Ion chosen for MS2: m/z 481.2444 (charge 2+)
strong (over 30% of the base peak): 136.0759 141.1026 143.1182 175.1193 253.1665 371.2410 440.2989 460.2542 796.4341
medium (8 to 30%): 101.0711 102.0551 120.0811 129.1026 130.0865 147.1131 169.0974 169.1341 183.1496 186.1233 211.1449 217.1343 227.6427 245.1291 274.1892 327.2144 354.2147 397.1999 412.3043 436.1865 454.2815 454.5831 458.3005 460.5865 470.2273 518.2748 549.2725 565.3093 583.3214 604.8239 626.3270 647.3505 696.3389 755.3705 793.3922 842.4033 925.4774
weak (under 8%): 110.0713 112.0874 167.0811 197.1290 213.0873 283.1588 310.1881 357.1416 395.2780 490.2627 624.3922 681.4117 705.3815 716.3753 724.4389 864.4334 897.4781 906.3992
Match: PAPFIC[Carbamidomethyl]EK [near certain, 99%]
PTMs: carbamidomethylation on C6
Monoisotopic mass: 960.4739 Da
Mass error: +0.4 ppm
Share of listed intensity explained: 25%
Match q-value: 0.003
Order not fixed by the main ion series: C6-E7
Matched peaks:
102.0551	imm E
120.0811	imm F
129.1026	y1-H2O+
130.0865	y1-NH3+
141.1026	a2+
147.1131	y1+
169.0974	b2+
397.1999	y6++
436.1865	y3+
549.2725	y4+
696.3389	y5+
793.3922	y6+
864.4334	y7+

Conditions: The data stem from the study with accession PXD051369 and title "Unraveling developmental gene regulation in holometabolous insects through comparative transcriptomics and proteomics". The biological material was derived from Bombyx mori. Sample details: material: whole animal; time: pupa, day 3 post-pupation; stage: pupa. The proteins had been digested by trypsin. Fragmentation was carried out by HCD, with Orbitrap Exploris 480 as the instrument.